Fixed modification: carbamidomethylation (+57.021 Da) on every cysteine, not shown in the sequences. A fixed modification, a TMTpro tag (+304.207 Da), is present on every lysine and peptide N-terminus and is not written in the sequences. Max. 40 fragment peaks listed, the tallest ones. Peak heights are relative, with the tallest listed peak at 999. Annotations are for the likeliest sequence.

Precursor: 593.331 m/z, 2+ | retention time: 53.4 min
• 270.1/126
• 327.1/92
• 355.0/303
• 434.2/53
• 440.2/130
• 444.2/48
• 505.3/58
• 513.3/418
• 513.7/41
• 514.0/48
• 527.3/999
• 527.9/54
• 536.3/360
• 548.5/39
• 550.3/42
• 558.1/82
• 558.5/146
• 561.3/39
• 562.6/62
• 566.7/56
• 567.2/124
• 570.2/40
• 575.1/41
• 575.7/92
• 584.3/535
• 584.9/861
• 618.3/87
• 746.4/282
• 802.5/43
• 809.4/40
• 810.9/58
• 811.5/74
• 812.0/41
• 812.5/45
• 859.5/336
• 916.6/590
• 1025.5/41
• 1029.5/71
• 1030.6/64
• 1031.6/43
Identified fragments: 270.1: y2, 327.1: y3, 440.2: y4, 434.2: b1, 505.3: b2, 618.3: b3, 746.4: b4, 859.5: b5, 916.6: b6, 527.3: b7(2+), 550.3: y5-H2O, 584.3: precursor-H2O(2+)
Peptide candidates:
1. EALQLGHN (99%)
Modified residues: only the fixed ones
Theoretical neutral mass: 1184.6474 Da
Measured neutral mass: 1184.647 Da
Specificity: one end was not made by the enzyme
Residues the ladder does not order: none

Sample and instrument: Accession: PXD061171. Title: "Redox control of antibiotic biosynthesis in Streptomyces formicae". Source organism: Streptomyces formicae. The sample: material: whole-cell biomass; medium: SFM agar; time: 5 days growth. For digestion, trypsin was used. How were the spectra acquired? On Orbitrap Eclipse, using CID. Fragment tolerance: 0.5 m/z.